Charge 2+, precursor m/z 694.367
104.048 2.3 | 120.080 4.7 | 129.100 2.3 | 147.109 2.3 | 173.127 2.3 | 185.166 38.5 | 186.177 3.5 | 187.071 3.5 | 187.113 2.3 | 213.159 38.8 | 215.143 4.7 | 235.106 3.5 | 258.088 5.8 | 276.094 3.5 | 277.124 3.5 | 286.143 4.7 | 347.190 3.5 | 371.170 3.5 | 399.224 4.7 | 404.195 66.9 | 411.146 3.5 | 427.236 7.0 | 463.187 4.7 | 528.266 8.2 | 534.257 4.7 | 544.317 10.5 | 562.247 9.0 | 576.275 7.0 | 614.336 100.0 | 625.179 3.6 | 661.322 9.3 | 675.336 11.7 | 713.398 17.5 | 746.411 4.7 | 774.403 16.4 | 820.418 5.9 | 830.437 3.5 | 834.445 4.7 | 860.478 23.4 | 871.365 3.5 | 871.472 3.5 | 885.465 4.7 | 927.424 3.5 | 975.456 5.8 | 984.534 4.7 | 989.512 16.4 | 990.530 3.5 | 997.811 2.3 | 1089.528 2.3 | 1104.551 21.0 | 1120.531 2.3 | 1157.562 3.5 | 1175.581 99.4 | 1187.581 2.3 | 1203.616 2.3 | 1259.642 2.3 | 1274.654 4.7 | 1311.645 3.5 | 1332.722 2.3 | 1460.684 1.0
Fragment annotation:
mz,ion
120.080,immonium F
185.166,a2
187.071,internal AD
213.159,b2
399.224,b4
404.195,y3
528.266,b5
614.336,y5
675.336,b6
713.398,y6
746.411,a7
774.403,b7
860.478,y7
871.472,b8
984.534,b9
989.512,y8
1104.551,y9
1157.562,y10-18
1175.581,y10
1274.654,y11
Rank 1: LVADEFVPLPC[Carbamidomethyl]K, near certain
Mods: carbamidomethylation on C11 | Elemental formula: C64H102N14O18S | Measured neutral mass: 1386.719 Da | Order not fixed by the main ion series: P10-K12

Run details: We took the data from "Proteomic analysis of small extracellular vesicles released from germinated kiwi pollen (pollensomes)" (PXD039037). Organism: Actinidia chinensis. Extracellular vesicles (pollensomes) were isolated from the medium of kiwi pollen germinated in vitro and profiled by proteomics. The aim was to characterise the vesicle proteome and its markers such as ALIX homolog. Experimental condition: material: extracellular vesicles from pollen; treatment: germinated pollen; medium: germination medium (10% sucrose, boric acid, calcium nitrate). Enzyme used for proteolysis: trypsin. Acquisition instrument: TripleTOF 6600.